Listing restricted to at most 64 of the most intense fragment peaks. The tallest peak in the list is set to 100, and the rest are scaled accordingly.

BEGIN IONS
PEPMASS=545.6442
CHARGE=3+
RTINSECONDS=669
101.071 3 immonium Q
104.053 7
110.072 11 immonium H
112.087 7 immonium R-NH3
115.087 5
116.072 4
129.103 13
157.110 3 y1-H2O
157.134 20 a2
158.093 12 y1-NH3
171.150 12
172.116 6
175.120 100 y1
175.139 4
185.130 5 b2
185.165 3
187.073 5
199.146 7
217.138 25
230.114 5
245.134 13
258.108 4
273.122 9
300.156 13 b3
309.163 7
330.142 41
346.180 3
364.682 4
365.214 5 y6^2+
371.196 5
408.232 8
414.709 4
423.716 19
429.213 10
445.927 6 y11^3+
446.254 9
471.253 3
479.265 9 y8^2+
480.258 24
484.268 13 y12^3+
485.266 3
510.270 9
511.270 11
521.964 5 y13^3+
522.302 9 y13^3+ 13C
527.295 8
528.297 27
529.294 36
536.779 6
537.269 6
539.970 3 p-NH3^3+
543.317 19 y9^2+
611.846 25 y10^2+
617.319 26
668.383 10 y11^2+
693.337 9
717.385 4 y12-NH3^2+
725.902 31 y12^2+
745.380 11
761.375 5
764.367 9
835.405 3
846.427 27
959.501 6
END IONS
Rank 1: AIDLHKVEAQQARR
Posterior probability: 0.99
Alternative assignments: none
Mods: none
Precursor mass error: +5.8 ppm
Species: Acididesulfobacillus acetoxydans

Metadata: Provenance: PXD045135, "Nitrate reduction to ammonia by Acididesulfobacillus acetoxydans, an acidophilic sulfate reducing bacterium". Sampled organism(s): Acididesulfobacillus acetoxydans. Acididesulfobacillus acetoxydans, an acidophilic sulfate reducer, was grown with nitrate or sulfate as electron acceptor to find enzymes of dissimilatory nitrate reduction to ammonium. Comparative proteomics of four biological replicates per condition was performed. Experimental condition: strain: DSM 29876; material: cells; medium: anoxic basal medium with glycerol and yeast extract; time: mid-exponential phase; treatment: sulfate as electron acceptor (20 mM sulfate). Digested with trypsin. These are HCD spectra acquired on Orbitrap Exploris 480.